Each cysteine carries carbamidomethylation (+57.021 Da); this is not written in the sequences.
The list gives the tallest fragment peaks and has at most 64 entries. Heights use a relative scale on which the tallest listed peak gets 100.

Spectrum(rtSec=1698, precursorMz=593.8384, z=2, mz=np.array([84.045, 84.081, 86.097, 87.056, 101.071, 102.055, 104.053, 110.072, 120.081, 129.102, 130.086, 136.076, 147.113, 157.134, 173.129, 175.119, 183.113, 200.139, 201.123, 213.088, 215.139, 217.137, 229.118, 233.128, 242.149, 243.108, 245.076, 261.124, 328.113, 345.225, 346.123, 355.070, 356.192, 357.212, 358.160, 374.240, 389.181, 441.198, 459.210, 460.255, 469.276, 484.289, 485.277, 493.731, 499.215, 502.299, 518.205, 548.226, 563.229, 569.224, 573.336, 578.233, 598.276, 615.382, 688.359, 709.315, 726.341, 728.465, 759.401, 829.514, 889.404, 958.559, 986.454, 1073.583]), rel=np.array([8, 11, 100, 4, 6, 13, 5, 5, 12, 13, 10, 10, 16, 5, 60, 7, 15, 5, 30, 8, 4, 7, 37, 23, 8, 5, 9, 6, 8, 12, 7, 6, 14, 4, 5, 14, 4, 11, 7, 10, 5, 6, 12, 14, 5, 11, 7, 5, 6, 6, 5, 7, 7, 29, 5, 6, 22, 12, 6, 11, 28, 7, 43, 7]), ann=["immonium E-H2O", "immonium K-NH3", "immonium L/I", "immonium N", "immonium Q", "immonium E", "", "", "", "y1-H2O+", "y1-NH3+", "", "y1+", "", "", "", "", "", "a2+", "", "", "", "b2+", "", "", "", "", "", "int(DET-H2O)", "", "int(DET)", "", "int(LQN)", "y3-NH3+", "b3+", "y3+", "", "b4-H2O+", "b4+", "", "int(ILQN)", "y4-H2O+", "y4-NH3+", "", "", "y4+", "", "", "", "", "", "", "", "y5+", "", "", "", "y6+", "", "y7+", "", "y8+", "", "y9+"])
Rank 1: LDETILQNIK (0.99)
Mods: none; Formula: C52H91N13O18; Error: +1.5 ppm; Share of listed intensity explained: 51%; Bond coverage: 8 of 9; Taxon: Plasmodium falciparum

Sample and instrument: The biological material was derived from Plasmodium falciparum 3D7. Conditions of this sample: material: parasite lysate (asexual erythrocytic stages); genotype: GFP-expressing control; treatment: GFP-Trap immunoprecipitation; time: asynchronous culture; medium: RPMI 1640-albumax with human erythrocytes; extract: GFP-Trap eluate, in-gel tryptic digest. Digest: trypsin. The fragmentation method was HCD, and the measurements were made on Q Exactive HF.